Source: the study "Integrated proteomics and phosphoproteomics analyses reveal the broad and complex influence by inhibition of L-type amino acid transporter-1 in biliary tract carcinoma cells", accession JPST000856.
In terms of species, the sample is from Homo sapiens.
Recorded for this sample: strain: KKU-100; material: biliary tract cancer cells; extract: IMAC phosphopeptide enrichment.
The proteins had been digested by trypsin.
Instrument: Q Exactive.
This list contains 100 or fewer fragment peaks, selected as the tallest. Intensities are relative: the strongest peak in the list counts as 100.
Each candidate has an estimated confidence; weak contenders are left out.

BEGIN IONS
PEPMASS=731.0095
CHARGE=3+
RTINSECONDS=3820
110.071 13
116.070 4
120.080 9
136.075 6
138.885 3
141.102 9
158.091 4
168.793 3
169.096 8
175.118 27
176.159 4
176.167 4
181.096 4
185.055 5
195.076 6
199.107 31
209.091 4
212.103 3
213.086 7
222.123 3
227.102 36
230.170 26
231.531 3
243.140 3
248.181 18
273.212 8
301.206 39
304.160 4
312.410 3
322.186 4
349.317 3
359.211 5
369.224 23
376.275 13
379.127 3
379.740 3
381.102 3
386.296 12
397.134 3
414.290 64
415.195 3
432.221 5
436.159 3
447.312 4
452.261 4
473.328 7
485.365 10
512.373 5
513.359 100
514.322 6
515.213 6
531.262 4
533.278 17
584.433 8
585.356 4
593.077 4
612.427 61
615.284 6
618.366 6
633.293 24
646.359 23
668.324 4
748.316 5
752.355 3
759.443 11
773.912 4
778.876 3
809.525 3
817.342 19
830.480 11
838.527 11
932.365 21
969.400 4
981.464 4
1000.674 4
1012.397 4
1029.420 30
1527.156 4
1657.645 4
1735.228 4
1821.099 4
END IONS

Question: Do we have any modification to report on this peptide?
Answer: Yep: a TMT 6/10/11-plex tag on the N-terminus and phosphorylation on S11.

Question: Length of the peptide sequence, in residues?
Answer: Residues: 17.

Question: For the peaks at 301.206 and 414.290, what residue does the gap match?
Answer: Observed 113.084, residue mass 113.084, matched to leucine or isoleucine (L/I).

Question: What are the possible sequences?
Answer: [TMT6plex]-ALVVPEPEPDS[Phospho]DSNQER, probability 99%

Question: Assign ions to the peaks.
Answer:
158.091	y1-NH3
175.118	y1
199.107	PE-CO internal
209.091	PE-H2O internal
213.086	PD internal
227.102	PE internal
230.170	intact tag
273.212	a1
301.206	b1
304.160	y2
386.296	a2
414.290	b2
415.195	y3-NH3
432.221	y3
485.365	a3
513.359	b3
515.213	y9-H3PO4^2+
584.433	a4
612.427	b4
615.284	y5-H2O
633.293	y5
748.316	y6
817.342	y7-H3PO4
838.527	b6
932.365	y8-H3PO4
1029.420	y9-H3PO4

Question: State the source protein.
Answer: E3 ubiquitin-protein ligase BRE1A (RNF20, Q5VTR2), residues 126 to 142.